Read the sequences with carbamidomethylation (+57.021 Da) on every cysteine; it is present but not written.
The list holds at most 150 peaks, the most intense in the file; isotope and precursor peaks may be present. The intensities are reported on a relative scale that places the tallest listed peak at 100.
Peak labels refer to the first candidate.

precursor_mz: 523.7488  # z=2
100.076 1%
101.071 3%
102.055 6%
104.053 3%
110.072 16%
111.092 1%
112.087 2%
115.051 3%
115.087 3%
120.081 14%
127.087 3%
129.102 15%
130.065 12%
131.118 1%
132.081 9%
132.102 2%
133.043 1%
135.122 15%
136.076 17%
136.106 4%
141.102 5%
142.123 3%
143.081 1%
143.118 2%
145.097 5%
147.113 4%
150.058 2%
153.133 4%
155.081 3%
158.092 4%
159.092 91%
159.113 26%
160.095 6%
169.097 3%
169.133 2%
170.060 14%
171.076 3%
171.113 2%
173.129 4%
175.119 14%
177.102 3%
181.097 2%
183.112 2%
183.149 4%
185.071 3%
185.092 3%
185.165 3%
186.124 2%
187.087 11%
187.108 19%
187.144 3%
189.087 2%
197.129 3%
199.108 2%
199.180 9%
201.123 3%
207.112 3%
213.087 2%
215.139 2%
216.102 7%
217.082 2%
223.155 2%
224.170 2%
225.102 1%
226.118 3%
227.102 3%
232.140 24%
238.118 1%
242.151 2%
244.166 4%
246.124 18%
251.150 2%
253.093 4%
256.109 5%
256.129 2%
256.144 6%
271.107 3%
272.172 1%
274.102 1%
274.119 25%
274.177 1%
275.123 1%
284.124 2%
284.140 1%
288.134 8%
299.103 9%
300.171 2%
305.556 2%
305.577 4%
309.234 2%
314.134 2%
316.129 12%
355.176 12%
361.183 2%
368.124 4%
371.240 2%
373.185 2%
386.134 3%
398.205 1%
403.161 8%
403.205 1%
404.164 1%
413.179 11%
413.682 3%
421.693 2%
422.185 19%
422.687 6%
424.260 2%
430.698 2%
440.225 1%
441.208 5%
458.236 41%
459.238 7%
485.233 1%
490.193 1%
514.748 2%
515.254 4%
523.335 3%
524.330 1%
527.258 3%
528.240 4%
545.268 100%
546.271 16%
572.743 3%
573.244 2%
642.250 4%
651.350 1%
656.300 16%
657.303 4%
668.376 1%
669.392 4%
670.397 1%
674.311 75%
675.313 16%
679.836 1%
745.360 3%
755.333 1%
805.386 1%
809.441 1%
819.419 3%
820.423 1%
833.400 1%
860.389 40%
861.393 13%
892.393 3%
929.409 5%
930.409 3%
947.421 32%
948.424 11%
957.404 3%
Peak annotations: 102.055 = immonium E, 112.087 = immonium R-NH3, 158.092 = y1-NH3, 159.092 = immonium W, 159.113 = a2, 160.095 = immonium W 13C, 169.097 = b2-H2O, 175.119 = y1, 185.092 = int(SP), 187.108 = b2, 189.087 = int(ES-CO), 199.108 = int(PE-CO), 217.082 = int(ES), 227.102 = int(PE), 232.140 = y2, 246.124 = int(SW-CO), 256.109 = int(SW-H2O), 274.119 = int(SW), 275.123 = int(SW) 13C, 284.124 = int(PEG), 288.134 = int(WE-CO), 314.134 = int(ESP), 316.129 = int(WE), 355.176 = b3-H2O, 361.183 = y3, 373.185 = b3, 403.161 = int(SWE), 404.164 = int(SWE) 13C, 421.693 = y7-H2O^2+, 422.185 = y7-NH3^2+, 422.687 = y7-NH3^2+ 13C, 430.698 = y7^2+, 440.225 = y4-H2O, 441.208 = y4-NH3, 458.236 = y4, 459.238 = y4 13C, 490.193 = int(SWES), 514.748 = parent-H2O^2+, 527.258 = y5-H2O, 528.240 = y5-NH3, 545.268 = y5, 546.271 = y5 13C, 656.300 = y6-H2O, 657.303 = y6-H2O 13C, 674.311 = y6, 675.313 = y6 13C, 860.389 = y7, 861.393 = y7 13C, 929.409 = y8-H2O, 930.409 = y8-H2O 13C, 947.421 = y8, 948.424 = y8 13C
Ranking:
- VSWESPEGR [near certain]
Modified residues: none
Chemical formula: C45H67N13O16
Explained intensity: 67%
Bonds covered: 8 of 8
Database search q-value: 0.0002

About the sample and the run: Species sampled: Mus musculus. The sample: treatment: pulsed SILAC heavy lysine diet. Digestion of the proteins employed trypsin. Note that fragmentation was by HCD.